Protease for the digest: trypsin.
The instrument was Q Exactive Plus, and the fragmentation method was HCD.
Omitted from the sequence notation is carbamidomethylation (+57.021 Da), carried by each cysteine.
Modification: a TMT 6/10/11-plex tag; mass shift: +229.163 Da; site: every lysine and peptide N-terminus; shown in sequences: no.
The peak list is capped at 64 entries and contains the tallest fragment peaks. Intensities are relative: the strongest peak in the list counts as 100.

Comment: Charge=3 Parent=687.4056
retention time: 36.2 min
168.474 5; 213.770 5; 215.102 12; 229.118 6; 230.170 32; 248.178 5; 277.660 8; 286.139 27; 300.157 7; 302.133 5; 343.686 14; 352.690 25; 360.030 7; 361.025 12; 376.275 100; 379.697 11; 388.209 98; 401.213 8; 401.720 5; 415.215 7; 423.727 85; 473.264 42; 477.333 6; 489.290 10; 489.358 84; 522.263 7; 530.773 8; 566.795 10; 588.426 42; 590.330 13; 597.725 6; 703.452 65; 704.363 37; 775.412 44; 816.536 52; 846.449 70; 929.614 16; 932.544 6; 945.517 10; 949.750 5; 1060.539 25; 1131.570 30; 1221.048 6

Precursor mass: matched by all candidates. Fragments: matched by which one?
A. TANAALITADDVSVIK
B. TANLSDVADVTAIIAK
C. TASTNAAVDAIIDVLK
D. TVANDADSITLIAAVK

Which one? C, TASTNAAVDAIIDVLK.

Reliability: secure
Assigned peaks: internal VD at 215.10 | internal ID at 229.12 | intact tag at 230.17 | internal AVD at 286.14 | internal DAI at 300.16 | y1+ at 376.28 | b3+ at 489.29 | y2+ at 489.36 | y3+ at 588.43 | b4+ at 590.33 | y4+ at 703.45 | b6+ at 775.41 | y5+ at 816.54 | b7+ at 846.45 | y6+ at 929.61 | b8+ at 945.52 | b9+ at 1060.54 | b10+ at 1131.57